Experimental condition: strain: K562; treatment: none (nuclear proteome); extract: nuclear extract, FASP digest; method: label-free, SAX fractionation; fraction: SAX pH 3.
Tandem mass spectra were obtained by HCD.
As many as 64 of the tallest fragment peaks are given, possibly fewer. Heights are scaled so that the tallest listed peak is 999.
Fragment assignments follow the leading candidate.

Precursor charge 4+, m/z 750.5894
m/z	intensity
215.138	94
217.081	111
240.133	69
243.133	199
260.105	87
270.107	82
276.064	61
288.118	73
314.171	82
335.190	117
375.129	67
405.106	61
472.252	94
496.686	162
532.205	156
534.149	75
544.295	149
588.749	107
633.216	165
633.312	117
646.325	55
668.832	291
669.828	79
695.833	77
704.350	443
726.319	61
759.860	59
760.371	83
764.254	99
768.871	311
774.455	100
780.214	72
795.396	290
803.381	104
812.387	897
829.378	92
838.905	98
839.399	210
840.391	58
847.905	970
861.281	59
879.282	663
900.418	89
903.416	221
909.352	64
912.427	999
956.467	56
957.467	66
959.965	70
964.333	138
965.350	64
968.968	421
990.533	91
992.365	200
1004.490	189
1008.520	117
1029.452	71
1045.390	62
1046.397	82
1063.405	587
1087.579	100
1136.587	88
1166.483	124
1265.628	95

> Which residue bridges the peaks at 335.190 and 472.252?
The peaks are 137.062 apart, matching histidine (H) with residue mass 137.059.

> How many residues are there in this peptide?
27 residues in total.

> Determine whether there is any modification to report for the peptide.
Yes, it is modified: carbamidomethylation on C2.

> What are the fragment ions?
int. IE-CO 215.138
int. SE 217.081
int. IE 243.133
b2 260.105
int. EAS-H2O 270.107
int. C(+57.02)D 276.064
int. EAS 288.118
int. AIE 314.171
y3 335.190
b3 375.129
int. C(+57.02)DE 405.106
y4 472.252
int. C(+57.02)DEE 534.149
b5 633.216
y11++ 633.312
y12++ 668.832
y13-NH3++ 695.833
y13++ 704.350
y14-H2O++ 759.860
b6 764.254
y14++ 768.871
y7 795.396
y15-H2O++ 803.381
y15++ 812.387
y16-H2O++ 838.905
y16-NH3++ 839.399
y16++ 847.905
b7-H2O 861.281
b7 879.282
y17-H2O++ 903.416
y17++ 912.427
y18-H2O++ 959.965
y18++ 968.968
b8 992.365
y19++ 1004.490
y9 1008.520
b9-H2O 1045.390
b9 1063.405
y10 1136.587
y11 1265.628

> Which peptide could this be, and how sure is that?
VC(+57.02)DEEMDLAIEASEAAEQGRPPEHTSK
Reliability: confident, 99%

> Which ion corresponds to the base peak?
The m/z 912.427 peak is y17++, meaning the last 17 residues (EASEAAEQGRPPEHTSK), charge 2+.

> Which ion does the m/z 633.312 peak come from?
Assignment for m/z 633.312: y11++, i.e. the last 11 residues (EQGRPPEHTSK), charge 2+.

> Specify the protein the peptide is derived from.
Importin subunit beta-1 (KPNB1, Q14974), residues 286 to 312.